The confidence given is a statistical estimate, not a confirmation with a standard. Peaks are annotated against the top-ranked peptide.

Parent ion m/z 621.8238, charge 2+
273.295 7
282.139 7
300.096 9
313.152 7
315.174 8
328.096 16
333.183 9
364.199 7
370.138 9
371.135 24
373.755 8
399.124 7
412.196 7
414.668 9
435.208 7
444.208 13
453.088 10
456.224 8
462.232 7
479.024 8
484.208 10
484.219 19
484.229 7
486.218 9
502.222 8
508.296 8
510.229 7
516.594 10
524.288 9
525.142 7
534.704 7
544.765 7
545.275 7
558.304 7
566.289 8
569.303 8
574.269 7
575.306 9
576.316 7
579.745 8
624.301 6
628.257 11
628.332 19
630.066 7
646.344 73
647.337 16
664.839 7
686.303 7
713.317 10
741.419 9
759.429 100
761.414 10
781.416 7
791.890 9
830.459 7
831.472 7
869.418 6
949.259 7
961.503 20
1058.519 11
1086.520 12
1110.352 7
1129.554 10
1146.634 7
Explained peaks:
y3: 333.183
y4: 462.232
y5: 575.306
y6: 646.344
y7: 759.429
y8: 830.459
y9: 961.503
y10: 1058.519
y11: 1129.554
b3: 282.139
b5: 484.219
b8: 781.416
y3-H2O: 315.174
y4-H2O: 444.208
y6-H2O: 628.332
y7-H2O: 741.419
a5: 456.224
internal AD(-h2o)M: 300.096
internal AD(-h2o)MA: 371.135
Interpretation: LAD(-h2o)MALALESAR (highly likely, 90%)
Mods: dehydration on D3 | Elemental formula: C53H91N15O17S | Monoisotopic mass: 1241.6438 Da | Mass error: -8.7 ppm | Matched intensity: 50% | Backbone bonds with an ion: 9 of 11 | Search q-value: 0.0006 | Observed mass: 1241.633 Da | Order not fixed by the main ion series: S10-R12

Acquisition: Recorded for this sample: organism: Macaca fascicularis; material: sperm. Digestion protease: trypsin. The mass spectrometer used for acquisition was timsTOF Pro.